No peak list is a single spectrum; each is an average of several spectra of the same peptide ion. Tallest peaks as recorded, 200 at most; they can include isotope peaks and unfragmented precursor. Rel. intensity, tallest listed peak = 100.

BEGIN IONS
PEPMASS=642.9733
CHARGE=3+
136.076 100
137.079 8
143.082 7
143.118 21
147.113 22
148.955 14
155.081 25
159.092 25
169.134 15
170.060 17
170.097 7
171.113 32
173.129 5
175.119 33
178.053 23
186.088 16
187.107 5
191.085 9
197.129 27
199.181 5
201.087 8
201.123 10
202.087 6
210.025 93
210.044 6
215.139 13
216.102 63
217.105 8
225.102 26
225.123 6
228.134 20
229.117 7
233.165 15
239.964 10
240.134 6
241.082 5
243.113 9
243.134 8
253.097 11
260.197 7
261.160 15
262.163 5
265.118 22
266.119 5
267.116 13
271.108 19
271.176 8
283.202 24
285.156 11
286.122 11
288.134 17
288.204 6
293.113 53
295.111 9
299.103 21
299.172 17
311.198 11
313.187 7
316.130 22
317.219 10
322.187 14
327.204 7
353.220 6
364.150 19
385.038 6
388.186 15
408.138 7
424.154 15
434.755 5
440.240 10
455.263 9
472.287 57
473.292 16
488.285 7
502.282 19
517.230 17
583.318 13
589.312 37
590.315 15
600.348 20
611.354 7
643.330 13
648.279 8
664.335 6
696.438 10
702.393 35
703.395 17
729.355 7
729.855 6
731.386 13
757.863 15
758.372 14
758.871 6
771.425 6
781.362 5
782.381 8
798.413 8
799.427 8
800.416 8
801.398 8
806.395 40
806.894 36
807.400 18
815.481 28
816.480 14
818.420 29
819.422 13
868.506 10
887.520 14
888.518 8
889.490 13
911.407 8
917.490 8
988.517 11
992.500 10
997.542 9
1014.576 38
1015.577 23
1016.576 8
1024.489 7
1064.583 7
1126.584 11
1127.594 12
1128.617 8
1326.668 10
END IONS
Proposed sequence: WEPGMAEEETRFFGLK, 0.90
Molecular formula: C88H127N21O26S
Monoisotopic mass: 1925.8982 Da
Intensity explained: 16%
Taxon: Escherichia coli
Order not shown by the fragments: W1-E2, A6-E7, T10-R11
Explained peaks: 147.113 is y1, 159.092 is immonium W, 260.197 is y2, 288.134 is a2, 316.130 is b2, 317.219 is y3, 434.755 is y7++, 611.354 is y5, 729.355 is y12++, 729.855 is y12++ isotope, 757.863 is y13++, 758.372 is y13++ isotope, 758.871 is y13++ 2nd isotope, 806.395 is y14++, 806.894 is y14++ isotope, 807.400 is y14++ 2nd isotope, 868.506 is y7, 997.542 is y8, 1126.584 is y9, 1127.594 is y9 isotope, 1326.668 is y11

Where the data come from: Taxonomy: Escherichia coli. The data were collected using HCD fragmentation.